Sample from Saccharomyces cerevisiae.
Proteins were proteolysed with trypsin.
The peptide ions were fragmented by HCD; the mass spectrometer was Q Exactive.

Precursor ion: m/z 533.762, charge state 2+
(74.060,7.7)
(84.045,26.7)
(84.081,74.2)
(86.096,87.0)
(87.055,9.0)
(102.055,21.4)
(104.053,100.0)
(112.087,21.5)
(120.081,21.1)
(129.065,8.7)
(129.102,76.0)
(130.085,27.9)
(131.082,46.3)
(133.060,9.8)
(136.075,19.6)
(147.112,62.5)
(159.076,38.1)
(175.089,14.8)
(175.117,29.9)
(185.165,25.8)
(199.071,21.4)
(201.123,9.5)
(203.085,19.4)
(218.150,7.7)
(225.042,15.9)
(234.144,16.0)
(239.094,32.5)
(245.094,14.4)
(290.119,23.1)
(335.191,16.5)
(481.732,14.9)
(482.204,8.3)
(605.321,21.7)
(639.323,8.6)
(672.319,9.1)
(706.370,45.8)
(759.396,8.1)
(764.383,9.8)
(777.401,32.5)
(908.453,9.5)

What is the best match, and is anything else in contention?
#1 SAMATGNVTSK | confident, 99%

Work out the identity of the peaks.
immonium T (74.060) | immonium K-NH3 (84.081) | immonium N (87.055) | immonium M (104.053) | y1-H2O (129.102) | y1-NH3 (130.085) | a2 (131.082) | y1 (147.112) | b2 (159.076) | internal AM-CO (175.089) | internal VT (201.123) | internal AM (203.085) | y2 (234.144) | b3 (290.119) | y3 (335.191) | y10-NH3²⁺ (481.732) | y6 (605.321) | y7 (706.370) | y8-H2O (759.396) | y8 (777.401) | y9 (908.453)